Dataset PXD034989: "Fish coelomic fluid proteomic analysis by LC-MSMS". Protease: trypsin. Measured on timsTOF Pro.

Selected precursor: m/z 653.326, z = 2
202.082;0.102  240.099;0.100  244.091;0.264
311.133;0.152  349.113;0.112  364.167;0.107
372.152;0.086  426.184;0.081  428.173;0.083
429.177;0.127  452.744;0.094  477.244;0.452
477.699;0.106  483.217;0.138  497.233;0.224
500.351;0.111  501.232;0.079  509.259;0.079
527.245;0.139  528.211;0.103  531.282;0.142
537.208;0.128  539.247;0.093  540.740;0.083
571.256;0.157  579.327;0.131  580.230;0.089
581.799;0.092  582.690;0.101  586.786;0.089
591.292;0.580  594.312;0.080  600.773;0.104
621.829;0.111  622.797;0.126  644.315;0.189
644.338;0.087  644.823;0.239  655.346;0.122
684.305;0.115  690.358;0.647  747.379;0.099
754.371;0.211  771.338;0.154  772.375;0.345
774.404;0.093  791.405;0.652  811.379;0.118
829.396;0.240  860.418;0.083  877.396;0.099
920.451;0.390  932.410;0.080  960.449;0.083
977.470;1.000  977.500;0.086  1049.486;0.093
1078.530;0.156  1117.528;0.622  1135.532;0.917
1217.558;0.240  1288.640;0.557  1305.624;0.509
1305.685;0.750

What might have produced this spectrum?
AVGTGETVNIGC[Carbamidomethyl]K [99%]

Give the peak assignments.
ion	m/z
y3 +GC[Carbamidomethyl]K	364.167
y4 +I	477.244
y5 +N	591.292
y6 +V	690.358
y7 +T	791.405
y8 +E	920.451
y9 +G	977.470
y10 +T	1078.530
y11 +G	1135.532
b9	829.396
y9-NH3	960.449
y11-H2O	1117.528
b6-H2O	497.233
b9-H2O	811.379
p-H2O^2	644.315
p-NH3^2	644.823

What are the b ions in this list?
b9.